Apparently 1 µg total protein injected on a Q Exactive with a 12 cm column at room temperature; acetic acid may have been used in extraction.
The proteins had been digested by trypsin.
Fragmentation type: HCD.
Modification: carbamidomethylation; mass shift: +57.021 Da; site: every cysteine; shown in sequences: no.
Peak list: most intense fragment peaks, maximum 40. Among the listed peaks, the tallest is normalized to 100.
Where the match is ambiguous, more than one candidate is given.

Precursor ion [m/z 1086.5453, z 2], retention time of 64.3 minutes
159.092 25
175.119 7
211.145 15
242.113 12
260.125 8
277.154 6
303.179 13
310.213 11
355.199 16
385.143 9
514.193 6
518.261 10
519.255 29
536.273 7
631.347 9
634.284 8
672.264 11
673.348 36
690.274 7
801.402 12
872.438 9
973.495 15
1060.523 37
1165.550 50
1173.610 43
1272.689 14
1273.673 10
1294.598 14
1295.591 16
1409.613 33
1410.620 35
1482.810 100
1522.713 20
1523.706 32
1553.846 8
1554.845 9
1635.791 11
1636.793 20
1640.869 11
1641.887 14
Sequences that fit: {"EDWTSAPLVLSTAQPCLAGR": 0.99}
Calculated monoisotopic mass: 2171.0681 Da
Explained intensity: 54%
Order not shown by the fragments: E1-T4, P7-L8, P15-L17, A18-G19
Annotated peaks:
- W immonium, 159.092
- y1, 175.119
- int. PL, 211.145
- int. TSA-H2O, 242.113
- int. TSA, 260.125
- y3, 303.179
- int. PLV, 310.213
- b4-H2O, 514.193
- b6-H2O, 672.264
- y6, 673.348
- b6, 690.274
- y7, 801.402
- y8, 872.438
- y9, 973.495
- y10, 1060.523
- y11, 1173.610
- y12, 1272.689
- y14, 1482.810
- y15, 1553.846
- y15 13C, 1554.845
- y16, 1640.869